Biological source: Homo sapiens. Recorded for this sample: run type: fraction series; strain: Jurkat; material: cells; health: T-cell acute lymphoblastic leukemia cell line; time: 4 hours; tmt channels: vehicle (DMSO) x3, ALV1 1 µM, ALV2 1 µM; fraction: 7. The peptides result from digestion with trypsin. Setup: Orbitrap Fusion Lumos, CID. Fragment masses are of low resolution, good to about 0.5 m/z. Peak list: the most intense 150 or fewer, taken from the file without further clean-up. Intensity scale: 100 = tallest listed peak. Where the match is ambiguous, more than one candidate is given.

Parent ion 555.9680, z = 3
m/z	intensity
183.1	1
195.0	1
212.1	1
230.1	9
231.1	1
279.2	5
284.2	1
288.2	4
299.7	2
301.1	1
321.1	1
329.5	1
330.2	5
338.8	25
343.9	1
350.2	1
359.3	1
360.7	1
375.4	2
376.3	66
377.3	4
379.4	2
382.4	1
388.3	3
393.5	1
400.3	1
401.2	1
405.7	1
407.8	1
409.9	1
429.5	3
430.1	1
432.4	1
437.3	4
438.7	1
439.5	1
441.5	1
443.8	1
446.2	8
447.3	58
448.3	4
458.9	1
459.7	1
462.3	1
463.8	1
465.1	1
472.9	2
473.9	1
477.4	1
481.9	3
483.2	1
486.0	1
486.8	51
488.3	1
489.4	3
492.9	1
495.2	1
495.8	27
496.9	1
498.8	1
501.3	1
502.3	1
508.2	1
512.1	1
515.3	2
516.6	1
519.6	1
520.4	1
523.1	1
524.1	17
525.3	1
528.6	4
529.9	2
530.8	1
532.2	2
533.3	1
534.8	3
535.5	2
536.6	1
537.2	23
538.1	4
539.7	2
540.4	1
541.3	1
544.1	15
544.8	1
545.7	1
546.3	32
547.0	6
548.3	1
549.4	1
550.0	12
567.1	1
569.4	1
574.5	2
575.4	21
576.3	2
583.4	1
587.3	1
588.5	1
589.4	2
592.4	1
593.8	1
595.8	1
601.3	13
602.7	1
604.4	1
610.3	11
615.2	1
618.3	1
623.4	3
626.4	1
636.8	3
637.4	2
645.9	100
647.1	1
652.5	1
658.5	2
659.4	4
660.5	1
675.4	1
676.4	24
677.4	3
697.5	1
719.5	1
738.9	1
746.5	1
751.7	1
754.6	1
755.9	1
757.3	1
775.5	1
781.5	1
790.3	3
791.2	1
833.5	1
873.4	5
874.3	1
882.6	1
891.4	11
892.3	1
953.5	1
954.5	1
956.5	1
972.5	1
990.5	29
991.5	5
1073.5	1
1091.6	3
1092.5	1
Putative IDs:
1. (tmt)-GLDC(cam)DTVTQAK(tmt) 0.99
Modified residues: a TMT 6/10/11-plex tag on the N-terminus, carbamidomethylation on C4 and a TMT 6/10/11-plex tag on K11; Elemental formula: C64[13C]8H122N16[15N]2O24S; Calculated monoisotopic mass: 1664.8809 Da; Explained intensity: 77%; Backbone bonds with an ion: 6 of 10; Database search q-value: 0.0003; Source protein: Plexin-A1 (PLXNA1, Q9UIW2); Residues: 1522-1532; Protein's organism: Homo sapiens; Observed mass: 1664.882 Da; Order not shown by the fragments: G1-D5
Identified fragments: y1 376.3 | y2 447.3 | y3 575.4 | y3^2 288.2 | y4 676.4 | y4^2 338.8 | y5^2 388.3 | b5 790.3 | b6 891.4 | b6^2 446.2 | b7 990.5 | b7^2 495.8 | b8 1091.6 | b8^2 546.3 | b9^2 610.3 | b10^2 645.9 | y4-H2O 658.5 | y4-NH3 659.4 | b6-H2O 873.4 | b6-H2O^2 437.3 | b7-H2O^2 486.8 | b8-H2O^2 537.2 | b9-H2O^2 601.3 | b10-H2O^2 636.8 | p-H2O^3 550.0 | y1+i 377.3 | y2+i 448.3 | y4-NH3+i 660.5 | y4+i 677.4 | b5+i 791.2 | b6-H2O+i 874.3 | b6+i 892.3 | b8+i 1092.5